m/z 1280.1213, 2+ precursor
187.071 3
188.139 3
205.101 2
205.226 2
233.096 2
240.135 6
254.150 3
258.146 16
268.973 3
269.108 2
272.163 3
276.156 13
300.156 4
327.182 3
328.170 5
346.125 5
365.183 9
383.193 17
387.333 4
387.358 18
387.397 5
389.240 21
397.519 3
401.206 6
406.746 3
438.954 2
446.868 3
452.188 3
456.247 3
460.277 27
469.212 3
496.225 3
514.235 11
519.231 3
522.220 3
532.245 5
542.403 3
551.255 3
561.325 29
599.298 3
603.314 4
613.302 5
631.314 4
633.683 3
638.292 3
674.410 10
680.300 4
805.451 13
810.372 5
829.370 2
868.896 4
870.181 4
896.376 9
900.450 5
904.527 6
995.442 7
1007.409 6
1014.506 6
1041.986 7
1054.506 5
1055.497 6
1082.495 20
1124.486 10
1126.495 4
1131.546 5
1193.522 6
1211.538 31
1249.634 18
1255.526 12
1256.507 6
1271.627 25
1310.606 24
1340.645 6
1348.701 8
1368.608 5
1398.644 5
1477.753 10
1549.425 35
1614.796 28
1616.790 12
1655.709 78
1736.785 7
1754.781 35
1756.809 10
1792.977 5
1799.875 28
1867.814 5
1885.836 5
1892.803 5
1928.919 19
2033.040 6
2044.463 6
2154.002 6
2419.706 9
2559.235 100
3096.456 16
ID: EGITMVEGGAHEVSEEVMLTALEK
Match confidence: very high
Modifications: none
Elemental formula: C108H179N27O40S2
Monoisotopic mass: 2558.2244 Da
Precursor mass error: +1.4 ppm
Cleavages seen: 17 of 23
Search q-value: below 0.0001
From protein: Polyribonucleotide nucleotidyltransferase (pnp, A0A0B7H0R7)
Residues: 182-205
Precursor neutral mass: 2558.228 Da
Stretches of unproven order: E1-G2, G8-A10, S14-E16, E23-K24
Assignments: 276.156 y2 +EK; 389.240 y3 +L; 460.277 y4 +A; 561.325 y5 +T; 674.410 y6 +L; 805.451 y7 +M; 904.527 y8 +V; 1249.634 y11 +SEE; 1348.701 y12 +V; 1477.753 y13 +E; 1614.796 y14 +H; 1799.875 y17 +GGA; 900.450 y17++; 1928.919 y18 +E; 1014.506 y19++ +V; 187.071 b2 +EG; 300.156 b3 +I; 401.206 b4 +T; 532.245 b5 +M; 631.314 b6 +V; 1082.495 b11; 1211.538 b12 +E; 1310.606 b13 +V; 1655.709 b16 +SEE; 1754.781 b17 +V; 1885.836 b18 +M; 258.146 y2-H2O; 383.193 b4-H2O; 514.235 b5-H2O; 613.302 b6-H2O; 1193.522 b12-H2O; 1736.785 b17-H2O; 868.896 b17-H2O++; 1867.814 b18-H2O; 272.163 a3; 603.314 a6; 1054.506 a11; 2559.235 precursor; 205.101 int TM-CO; 233.096 int TM; 346.125 int SEE

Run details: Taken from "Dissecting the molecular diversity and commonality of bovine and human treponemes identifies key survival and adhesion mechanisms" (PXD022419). Experimental condition: organism: Treponema phagedenis; material: cell pellet. Protease for the digest: trypsin. The mass spectrometer was Q Exactive.